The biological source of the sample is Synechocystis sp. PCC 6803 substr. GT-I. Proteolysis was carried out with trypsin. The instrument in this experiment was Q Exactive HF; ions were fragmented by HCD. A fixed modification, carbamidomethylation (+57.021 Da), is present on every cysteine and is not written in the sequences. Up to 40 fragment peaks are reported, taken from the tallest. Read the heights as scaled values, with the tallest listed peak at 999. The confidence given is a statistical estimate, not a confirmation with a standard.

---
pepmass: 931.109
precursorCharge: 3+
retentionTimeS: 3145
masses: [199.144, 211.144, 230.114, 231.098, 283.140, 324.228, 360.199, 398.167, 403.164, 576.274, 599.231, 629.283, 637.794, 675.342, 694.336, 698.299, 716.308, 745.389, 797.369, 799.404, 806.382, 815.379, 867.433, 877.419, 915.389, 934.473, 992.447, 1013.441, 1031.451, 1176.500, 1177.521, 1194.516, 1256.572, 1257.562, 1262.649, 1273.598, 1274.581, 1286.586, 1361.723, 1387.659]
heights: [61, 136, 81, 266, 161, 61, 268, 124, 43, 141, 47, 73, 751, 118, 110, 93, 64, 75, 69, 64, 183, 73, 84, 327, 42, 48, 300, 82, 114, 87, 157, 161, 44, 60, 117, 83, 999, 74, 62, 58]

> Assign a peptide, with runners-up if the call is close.
VVEDDGTVSEYPLLPGQN[Deamidated]AMVTDGQR
Est. probability: 99%

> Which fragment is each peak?
b2 = 199.144, internal PL = 211.144, internal PGQ = 283.140, internal PLL = 324.228, y3 = 360.199, internal PGQN[Deamidated] = 398.167, y5 = 576.274, y12-NH3 2+ = 629.283, y12 2+ = 637.794, y6 = 675.342, y13 2+ = 694.336, b7-H2O = 698.299, b7 = 716.308, b8-H2O = 797.369, y15 2+ = 799.404, y7 = 806.382, b8 = 815.379, y8 = 877.419, y9 = 992.447, b10-H2O = 1013.441, b10 = 1031.451, b11-H2O = 1176.500, y11 = 1177.521, b11 = 1194.516, y12-H2O = 1256.572, y12-NH3 = 1257.562, y12 = 1274.581, y13 = 1387.659

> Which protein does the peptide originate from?
DNA-directed RNA polymerase subunit beta' (rpoC2, P73334), residues 1022 to 1047.

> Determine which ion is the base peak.
m/z 1274.581 = y12; the last 12 residues (PGQNAMVTDGQR), charge 1+.

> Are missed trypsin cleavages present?
No, none.

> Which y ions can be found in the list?
y3, y5, y6, y7, y8, y9, y11, y12, y13 and y15.